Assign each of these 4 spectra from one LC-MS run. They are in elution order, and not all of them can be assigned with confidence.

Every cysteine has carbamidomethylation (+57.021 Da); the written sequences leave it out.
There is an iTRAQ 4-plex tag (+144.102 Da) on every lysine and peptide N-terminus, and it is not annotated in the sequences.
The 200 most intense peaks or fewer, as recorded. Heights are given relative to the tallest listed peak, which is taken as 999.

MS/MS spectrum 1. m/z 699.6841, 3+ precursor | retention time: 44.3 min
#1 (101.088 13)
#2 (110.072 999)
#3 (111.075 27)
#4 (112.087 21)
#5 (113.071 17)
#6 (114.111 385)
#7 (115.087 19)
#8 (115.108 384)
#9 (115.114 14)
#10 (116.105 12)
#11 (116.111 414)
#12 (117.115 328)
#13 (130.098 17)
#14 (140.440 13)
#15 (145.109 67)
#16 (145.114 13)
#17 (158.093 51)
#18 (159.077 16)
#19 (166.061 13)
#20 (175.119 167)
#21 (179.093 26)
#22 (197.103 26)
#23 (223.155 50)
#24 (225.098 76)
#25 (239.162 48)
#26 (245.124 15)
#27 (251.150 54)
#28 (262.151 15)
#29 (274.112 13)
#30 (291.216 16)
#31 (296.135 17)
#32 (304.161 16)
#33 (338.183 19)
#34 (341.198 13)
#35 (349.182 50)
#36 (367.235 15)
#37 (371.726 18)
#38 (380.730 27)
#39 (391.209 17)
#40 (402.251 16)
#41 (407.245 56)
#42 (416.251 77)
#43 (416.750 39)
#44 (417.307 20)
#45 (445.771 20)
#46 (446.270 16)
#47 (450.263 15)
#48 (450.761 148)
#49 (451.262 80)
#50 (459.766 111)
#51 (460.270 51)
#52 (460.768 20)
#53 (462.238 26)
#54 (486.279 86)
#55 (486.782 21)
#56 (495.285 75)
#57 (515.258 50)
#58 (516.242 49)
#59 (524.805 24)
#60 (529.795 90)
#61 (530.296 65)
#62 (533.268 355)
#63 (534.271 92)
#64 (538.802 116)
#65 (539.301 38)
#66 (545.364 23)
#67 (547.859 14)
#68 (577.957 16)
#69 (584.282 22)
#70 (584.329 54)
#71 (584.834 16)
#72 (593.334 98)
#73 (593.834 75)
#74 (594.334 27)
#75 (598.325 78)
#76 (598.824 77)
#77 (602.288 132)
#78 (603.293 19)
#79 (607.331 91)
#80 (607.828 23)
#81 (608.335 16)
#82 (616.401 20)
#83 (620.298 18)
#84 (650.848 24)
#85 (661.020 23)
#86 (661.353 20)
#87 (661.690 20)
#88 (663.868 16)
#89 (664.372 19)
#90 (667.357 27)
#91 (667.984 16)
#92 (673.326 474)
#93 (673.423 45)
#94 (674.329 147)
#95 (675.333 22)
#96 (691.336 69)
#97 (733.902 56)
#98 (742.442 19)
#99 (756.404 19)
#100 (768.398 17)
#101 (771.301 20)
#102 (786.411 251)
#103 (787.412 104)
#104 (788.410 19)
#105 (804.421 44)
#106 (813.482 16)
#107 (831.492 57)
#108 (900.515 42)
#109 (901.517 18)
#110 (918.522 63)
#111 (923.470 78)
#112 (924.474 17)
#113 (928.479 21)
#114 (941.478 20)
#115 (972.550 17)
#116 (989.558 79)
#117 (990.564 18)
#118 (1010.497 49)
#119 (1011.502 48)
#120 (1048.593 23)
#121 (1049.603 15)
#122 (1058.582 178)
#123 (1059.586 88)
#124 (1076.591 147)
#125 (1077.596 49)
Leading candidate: KQAGSASASHLAS(ph)PSSSR
Chance of being right: 99%
Modified residues: phosphorylation on S13
Protein match: ORC ubiquitin ligase 1 (Obi1, Q8K2Y0)
Organism: Mus musculus
What each peak is: 110.072 is imm H, 111.075 is imm H iso1, 112.087 is imm R-NH3, 114.111 is reporter ion, 115.108 is reporter ion, 115.114 is reporter ion, 116.105 is reporter ion, 116.111 is reporter ion, 117.115 is reporter ion, 145.109 is whole tag, 158.093 is y1-NH3, 159.077 is int SA, 175.119 is y1, 197.103 is int SH-CO, 223.155 is int HL-CO, 225.098 is int SH, 245.124 is y2-NH3, 251.150 is int HL, 262.151 is y2, 296.135 is int ASH, 338.183 is int SHL, 349.182 is y3, 371.726 is b5-H2O^2, 380.730 is b5^2, 407.245 is b6-H2O^2, 416.251 is b6^2, 416.750 is b6^2 iso1, 417.307 is b1, 450.761 is b7-H2O^2, 451.262 is b7-H2O^2 iso1, 459.766 is b7^2, 460.270 is b7^2 iso1, 460.768 is b7^2 iso2, 462.238 is y9-H3PO4^2, 486.279 is b8-H2O^2, 486.782 is b8-H2O^2 iso1, 495.285 is b8^2, 515.258 is y5-H2O, 516.242 is y5-NH3, 529.795 is b9-H2O^2, 530.296 is b9-H2O^2 iso1, 533.268 is y5, 534.271 is y5 iso1, 538.802 is b9^2, 539.301 is b9^2 iso1, 545.364 is b2, 598.325 is b10-H2O^2, 598.824 is b10-H2O^2 iso1, 602.288 is y6-H3PO4, 603.293 is y6-H3PO4 iso1, 607.331 is b10^2, 607.828 is b10^2 iso1, 608.335 is b10^2 iso2, 616.401 is b3, 663.868 is b11^2, 664.372 is b11^2 iso1, 673.326 is y7-H3PO4, 673.423 is b4, 674.329 is y7-H3PO4 iso1, 675.333 is y7-H3PO4 iso2, 733.902 is b13-H3PO4^2, 742.442 is b5-H2O, 771.301 is y7, 786.411 is y8-H3PO4, 787.412 is y8-H3PO4 iso1, 788.410 is y8-H3PO4 iso2, 813.482 is b6-H2O, 831.492 is b6, 900.515 is b7-H2O, 901.517 is b7-H2O iso1, 918.522 is b7, 923.470 is y9-H3PO4, 924.474 is y9-H3PO4 iso1, 989.558 is b8, 990.564 is b8 iso1, 1010.497 is y10-H3PO4, 1011.502 is y10-H3PO4 iso1, 1048.593 is a9, 1049.603 is a9 iso1, 1058.582 is b9-H2O, 1059.586 is b9-H2O iso1, 1076.591 is b9, 1077.596 is b9 iso1

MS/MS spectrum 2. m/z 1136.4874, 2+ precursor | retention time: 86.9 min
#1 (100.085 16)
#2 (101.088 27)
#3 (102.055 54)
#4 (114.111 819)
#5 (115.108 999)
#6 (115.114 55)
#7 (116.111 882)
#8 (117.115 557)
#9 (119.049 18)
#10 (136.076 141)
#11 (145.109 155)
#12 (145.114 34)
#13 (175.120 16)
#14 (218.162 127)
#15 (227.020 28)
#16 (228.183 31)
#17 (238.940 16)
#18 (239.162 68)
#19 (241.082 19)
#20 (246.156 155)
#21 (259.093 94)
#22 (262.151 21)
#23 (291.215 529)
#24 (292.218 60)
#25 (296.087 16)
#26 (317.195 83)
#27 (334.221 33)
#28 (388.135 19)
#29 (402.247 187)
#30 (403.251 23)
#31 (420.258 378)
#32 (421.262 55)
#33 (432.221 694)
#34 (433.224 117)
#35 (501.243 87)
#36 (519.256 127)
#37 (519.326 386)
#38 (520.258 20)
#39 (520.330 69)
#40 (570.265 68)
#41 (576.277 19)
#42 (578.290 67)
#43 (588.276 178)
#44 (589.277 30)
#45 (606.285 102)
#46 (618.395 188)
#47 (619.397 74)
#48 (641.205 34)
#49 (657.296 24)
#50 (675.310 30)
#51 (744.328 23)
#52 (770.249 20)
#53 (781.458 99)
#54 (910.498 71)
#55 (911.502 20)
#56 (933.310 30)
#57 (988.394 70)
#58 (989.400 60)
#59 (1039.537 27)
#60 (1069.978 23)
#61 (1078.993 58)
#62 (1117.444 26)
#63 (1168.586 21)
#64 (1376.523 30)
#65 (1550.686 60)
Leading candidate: TADSSS(ph)SEDEEEYVVEK
Chance of being right: 60%
Other candidates: TADSSSS(ph)EDEEEYVVEK (confidence 35%)
The site of the modification is ambiguous.
Protein match: Chromobox protein homolog 5 (Cbx5, Q61686)
Organism: Mus musculus
What each peak is (top candidate): 102.055 is imm E, 114.111 is reporter ion, 115.108 is reporter ion, 115.114 is reporter ion, 116.111 is reporter ion, 117.115 is reporter ion, 136.076 is imm Y, 145.109 is whole tag, 218.162 is a1, 241.082 is int EE-H2O, 246.156 is b1, 259.093 is int EE, 291.215 is y1, 292.218 is y1 iso1, 317.195 is b2, 388.135 is int EEE, 402.247 is y2-H2O, 403.251 is y2-H2O iso1, 420.258 is y2, 421.262 is y2 iso1, 432.221 is b3, 433.224 is b3 iso1, 501.243 is b4-H2O, 519.256 is b4, 519.326 is y3, 520.258 is b4 iso1, 520.330 is y3 iso1, 578.290 is a5, 588.276 is b5-H2O, 589.277 is b5-H2O iso1, 606.285 is b5, 618.395 is y4, 619.397 is y4 iso1, 675.310 is b6-H3PO4, 781.458 is y5, 910.498 is y6, 911.502 is y6 iso1, 1039.537 is y7, 1168.586 is y8

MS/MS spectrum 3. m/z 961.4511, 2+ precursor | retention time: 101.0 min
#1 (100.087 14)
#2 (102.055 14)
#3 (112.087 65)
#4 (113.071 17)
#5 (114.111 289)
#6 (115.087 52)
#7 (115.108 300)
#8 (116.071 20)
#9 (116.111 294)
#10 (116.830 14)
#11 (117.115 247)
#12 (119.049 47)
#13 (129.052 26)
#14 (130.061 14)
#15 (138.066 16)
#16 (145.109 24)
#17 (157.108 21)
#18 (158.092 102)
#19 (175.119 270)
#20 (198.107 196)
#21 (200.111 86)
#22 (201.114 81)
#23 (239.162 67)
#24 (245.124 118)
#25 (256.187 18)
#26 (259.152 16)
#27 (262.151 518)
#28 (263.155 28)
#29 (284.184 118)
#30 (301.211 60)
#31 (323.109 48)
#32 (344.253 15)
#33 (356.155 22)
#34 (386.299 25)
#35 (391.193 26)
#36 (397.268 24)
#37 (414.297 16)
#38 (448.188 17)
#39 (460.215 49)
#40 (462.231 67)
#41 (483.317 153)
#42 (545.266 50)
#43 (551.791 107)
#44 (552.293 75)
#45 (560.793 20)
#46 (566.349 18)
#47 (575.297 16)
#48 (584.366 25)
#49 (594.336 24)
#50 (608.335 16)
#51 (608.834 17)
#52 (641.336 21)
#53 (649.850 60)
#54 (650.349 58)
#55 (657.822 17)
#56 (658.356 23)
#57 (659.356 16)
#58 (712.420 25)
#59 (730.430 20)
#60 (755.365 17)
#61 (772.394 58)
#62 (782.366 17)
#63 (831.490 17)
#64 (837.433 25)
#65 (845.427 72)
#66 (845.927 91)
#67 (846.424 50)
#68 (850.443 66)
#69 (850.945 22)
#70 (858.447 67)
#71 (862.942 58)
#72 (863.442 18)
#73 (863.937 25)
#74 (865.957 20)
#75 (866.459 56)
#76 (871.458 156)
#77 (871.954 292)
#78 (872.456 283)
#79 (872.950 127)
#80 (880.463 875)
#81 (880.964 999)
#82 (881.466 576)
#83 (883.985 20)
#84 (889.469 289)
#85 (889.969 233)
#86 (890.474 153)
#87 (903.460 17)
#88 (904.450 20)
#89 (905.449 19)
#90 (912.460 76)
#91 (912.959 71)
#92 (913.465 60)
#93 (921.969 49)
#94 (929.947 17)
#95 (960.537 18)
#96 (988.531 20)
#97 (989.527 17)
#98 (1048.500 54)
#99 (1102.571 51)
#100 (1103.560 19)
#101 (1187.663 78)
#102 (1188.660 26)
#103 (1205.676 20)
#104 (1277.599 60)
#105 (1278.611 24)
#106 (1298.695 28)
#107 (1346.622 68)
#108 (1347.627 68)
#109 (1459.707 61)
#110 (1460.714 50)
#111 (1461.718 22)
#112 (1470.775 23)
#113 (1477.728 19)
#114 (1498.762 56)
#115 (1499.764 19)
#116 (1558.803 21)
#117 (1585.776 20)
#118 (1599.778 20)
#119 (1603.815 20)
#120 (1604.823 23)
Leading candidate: RLS(ph)TQFENLM(ox)AESR
Chance of being right: 90%
Other candidates: RLST(ph)QFENLM(ox)AESR (confidence 10%)
The site of the modification is ambiguous.
Modified residues: phosphorylation on S3 and oxidation on M10
Protein match: Syncoilin (Sync, Q9EPM5)
Organism: Mus musculus
What each peak is (top candidate): 102.055 is imm E, 112.087 is imm R-NH3, 114.111 is reporter ion, 115.108 is reporter ion, 116.111 is reporter ion, 117.115 is reporter ion, 145.109 is whole tag, 157.108 is y1-H2O, 158.092 is y1-NH3, 175.119 is y1, 245.124 is y2-NH3, 262.151 is y2, 263.155 is y2 iso1, 301.211 is b1, 386.299 is a2, 391.193 is y3, 397.268 is b2-NH3, 414.297 is b2, 462.231 is y4, 483.317 is b3-H3PO4, 545.266 is y5-CH4SO, 551.791 is b8-H3PO4^2, 552.293 is b8-H3PO4^2 iso1, 584.366 is b4-H3PO4, 608.335 is b9-H3PO4^2, 608.834 is b9-H3PO4^2 iso1, 658.356 is y6-CH4SO, 659.356 is y6-CH4SO iso1, 712.420 is b5-H3PO4, 772.394 is y7-CH4SO, 912.460 is prec-H3PO4^2, 912.959 is prec-H3PO4^2 iso1, 913.465 is prec-H3PO4^2 iso2, 988.531 is b7-H3PO4, 989.527 is b7-H3PO4 iso1, 1048.500 is y9-CH4SO, 1102.571 is b8-H3PO4

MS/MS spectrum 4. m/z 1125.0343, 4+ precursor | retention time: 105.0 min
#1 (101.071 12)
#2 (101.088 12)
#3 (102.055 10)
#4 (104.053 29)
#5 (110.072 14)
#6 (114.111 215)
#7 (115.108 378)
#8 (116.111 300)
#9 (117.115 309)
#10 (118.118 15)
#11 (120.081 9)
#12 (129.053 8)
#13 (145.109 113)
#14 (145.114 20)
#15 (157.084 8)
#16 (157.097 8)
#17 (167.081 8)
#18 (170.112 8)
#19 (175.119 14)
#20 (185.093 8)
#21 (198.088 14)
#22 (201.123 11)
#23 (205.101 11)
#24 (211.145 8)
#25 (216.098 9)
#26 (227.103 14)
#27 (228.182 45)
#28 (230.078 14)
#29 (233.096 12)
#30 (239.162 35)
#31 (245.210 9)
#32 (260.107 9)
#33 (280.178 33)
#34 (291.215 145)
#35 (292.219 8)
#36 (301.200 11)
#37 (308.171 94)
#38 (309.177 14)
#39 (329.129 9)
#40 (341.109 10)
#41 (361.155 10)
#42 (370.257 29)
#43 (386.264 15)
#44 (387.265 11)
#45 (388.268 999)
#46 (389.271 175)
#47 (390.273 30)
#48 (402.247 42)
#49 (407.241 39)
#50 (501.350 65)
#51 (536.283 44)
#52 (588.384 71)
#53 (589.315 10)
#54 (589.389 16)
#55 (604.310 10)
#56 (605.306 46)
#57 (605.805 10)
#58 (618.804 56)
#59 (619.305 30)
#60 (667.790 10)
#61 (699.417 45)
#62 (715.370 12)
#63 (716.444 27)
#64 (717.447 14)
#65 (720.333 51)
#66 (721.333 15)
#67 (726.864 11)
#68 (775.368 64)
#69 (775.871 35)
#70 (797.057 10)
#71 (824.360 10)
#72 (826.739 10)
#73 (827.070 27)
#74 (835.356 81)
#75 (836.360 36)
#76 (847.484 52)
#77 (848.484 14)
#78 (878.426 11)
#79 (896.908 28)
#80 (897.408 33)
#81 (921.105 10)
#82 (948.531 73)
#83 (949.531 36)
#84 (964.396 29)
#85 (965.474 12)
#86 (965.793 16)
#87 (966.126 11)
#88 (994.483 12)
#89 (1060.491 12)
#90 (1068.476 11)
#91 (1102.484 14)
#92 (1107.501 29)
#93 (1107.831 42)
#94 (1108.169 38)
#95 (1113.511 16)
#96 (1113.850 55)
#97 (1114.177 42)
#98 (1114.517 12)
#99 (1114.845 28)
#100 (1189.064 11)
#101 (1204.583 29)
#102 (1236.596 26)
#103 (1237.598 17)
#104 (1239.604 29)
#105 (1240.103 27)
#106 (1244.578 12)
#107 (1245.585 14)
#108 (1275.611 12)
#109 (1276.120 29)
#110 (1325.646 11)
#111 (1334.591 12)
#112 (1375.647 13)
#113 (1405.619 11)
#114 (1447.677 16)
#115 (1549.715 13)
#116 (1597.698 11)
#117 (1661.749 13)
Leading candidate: YVES(ph)DDEKPTDENVNEKAATENSENDITMQSLPK
Chance of being right: 99%
Modified residues: phosphorylation on S4
Protein match: Transcriptional regulator ATRX (Atrx, Q61687)
Organism: Mus musculus
What each peak is: 101.071 is imm Q, 102.055 is imm E, 104.053 is imm M, 114.111 is reporter ion, 115.108 is reporter ion, 116.111 is reporter ion, 117.115 is reporter ion, 118.118 is reporter ion iso1, 145.109 is whole tag, 198.088 is int QS-H2O, 201.123 is int SL, 205.101 is int TM-CO, 211.145 is int LP, 216.098 is int QS, 230.078 is int ND, 233.096 is int TM, 260.107 is int MQ, 280.178 is a1, 291.215 is y1, 292.219 is y1 iso1, 308.171 is b1, 309.177 is b1 iso1, 361.155 is int TMQ, 370.257 is y2-H2O, 388.268 is y2, 389.271 is y2 iso1, 390.273 is y2 iso2, 402.247 is int EK, 407.241 is b2, 501.350 is y3, 536.283 is b3, 588.384 is y4, 589.389 is y4 iso1, 605.306 is b4-H3PO4, 618.804 is b8-H3PO4^2, 619.305 is b8-H3PO4^2 iso1, 667.790 is b8^2, 699.417 is y5-NH3, 716.444 is y5, 717.447 is y5 iso1, 720.333 is b5-H3PO4, 721.333 is b5-H3PO4 iso1, 775.368 is b11-H3PO4^2, 775.871 is b11-H3PO4^2 iso1, 824.360 is b11^2, 835.356 is b6-H3PO4, 836.360 is b6-H3PO4 iso1, 847.484 is y6, 848.484 is y6 iso1, 896.908 is b13-H3PO4^2, 897.408 is b13-H3PO4^2 iso1, 948.531 is y7, 949.531 is y7 iso1, 964.396 is b7-H3PO4, 1236.596 is b8-H3PO4, 1237.598 is b8-H3PO4 iso1, 1239.604 is b18-H3PO4^2, 1240.103 is b18-H3PO4^2 iso1, 1325.646 is b20-H3PO4^2, 1549.715 is b11-H3PO4

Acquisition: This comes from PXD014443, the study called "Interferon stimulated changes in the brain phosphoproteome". Organism(s): Mus musculus. The peptides result from digestion with trypsin. Analysis was carried out on Q Exactive.